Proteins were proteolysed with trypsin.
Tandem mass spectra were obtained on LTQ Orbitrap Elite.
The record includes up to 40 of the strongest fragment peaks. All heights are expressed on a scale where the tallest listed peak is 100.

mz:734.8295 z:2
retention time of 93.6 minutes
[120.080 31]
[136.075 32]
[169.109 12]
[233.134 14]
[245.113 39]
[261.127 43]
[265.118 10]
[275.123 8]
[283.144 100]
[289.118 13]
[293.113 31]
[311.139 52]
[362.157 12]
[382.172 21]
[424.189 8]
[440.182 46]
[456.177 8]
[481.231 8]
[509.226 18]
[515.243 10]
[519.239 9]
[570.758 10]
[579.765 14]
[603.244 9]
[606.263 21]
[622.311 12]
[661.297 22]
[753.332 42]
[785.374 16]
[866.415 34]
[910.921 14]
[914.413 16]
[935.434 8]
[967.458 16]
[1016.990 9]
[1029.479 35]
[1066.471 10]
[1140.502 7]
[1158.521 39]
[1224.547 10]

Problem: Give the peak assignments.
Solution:
245.113 → y2 +PE
382.172 → y3 +H
606.263 → y5 +SH
753.332 → y6 +F
866.415 → y7 +L
1029.479 → y8 +Y
515.243 → y8++
1158.521 → y9 +E
579.765 → y9++
311.139 → b2 +FY
440.182 → b3 +E
603.244 → b4 +Y
1224.547 → b9
1140.502 → y9-H2O
570.758 → y9-H2O++
283.144 → a2
265.118 → YE-CO internal
275.123 → HH internal
293.113 → YE internal
362.157 → SHH internal
456.177 → YEY internal
509.226 → FSHH internal
120.080 → imm. F
136.075 → imm. Y

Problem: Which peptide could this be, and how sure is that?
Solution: FYEYLFSHHPE, probability 99%

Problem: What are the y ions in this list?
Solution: y2, y3, y5, y6, y7, y8 and y9.